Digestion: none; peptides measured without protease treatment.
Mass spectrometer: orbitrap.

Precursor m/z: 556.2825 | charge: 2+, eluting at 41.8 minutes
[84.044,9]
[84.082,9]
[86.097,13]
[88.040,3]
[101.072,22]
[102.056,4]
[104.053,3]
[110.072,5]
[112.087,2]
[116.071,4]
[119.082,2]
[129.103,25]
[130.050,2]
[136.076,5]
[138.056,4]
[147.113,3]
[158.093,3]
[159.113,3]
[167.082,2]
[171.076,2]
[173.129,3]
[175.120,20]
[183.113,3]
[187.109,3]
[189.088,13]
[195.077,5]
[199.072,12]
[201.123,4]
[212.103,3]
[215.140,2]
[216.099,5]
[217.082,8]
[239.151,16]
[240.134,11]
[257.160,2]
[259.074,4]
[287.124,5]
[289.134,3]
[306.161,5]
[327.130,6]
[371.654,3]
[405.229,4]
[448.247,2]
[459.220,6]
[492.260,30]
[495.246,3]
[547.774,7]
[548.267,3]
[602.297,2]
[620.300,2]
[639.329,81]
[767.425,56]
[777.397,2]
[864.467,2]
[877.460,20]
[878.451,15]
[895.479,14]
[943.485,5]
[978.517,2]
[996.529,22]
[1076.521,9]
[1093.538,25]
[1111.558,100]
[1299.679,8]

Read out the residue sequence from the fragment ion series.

Precursor (2+) at m/z 556.2825: neutral mass 1110.550 Da.

y-ion ladder, read starting at the C-terminus, from H2O plus a proton (19.018):
y1 175.120: +156.102 = R
y2 306.161: +131.041 = M
y3 405.229: +99.068 = V
y4 492.260: +87.031 = S
y5 639.329: +147.069 = F
y6 767.425: +128.096 = K
y7 895.479: +128.054 = Q
y8 996.529: +101.050 = T
MH+ exceeds the last y ion by 115.03, corresponding to D

b series, read from the N-terminus, starting from a proton (1.007):
b2 217.082: +216.075 = a gap that could be C + L/I, or D + T, or E + S
b ion 620.300: +403.218 = a gap of unknown composition

So the match is DTQKFSVMR, and its mass works out to 1110.549 Da.

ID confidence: high
Fragment matches: 175.120 [y1], 306.161 [y2], 405.229 [y3], 492.260 [y4], 639.329 [y5], 767.425 [y6], 895.479 [y7], 448.247 [y7^2+], 996.529 [y8], 217.082 [b2], 620.300 [b5], 158.093 [y1-17], 289.134 [y2-17], 878.451 [y7-17], 978.517 [y8-18], 199.072 [b2-18], 327.130 [b3-18], 602.297 [b5-18], 88.040 [a1], 189.088 [a2], 547.774 [parent-17^2+], 1111.558 [parent], 159.113 [internal SV-28], 187.109 [internal SV], 257.160 [internal QK], 84.044 [immonium Q-17], 84.082 [immonium K-17], 101.072 [immonium Q], 104.053 [immonium M], 112.087 [immonium R-17]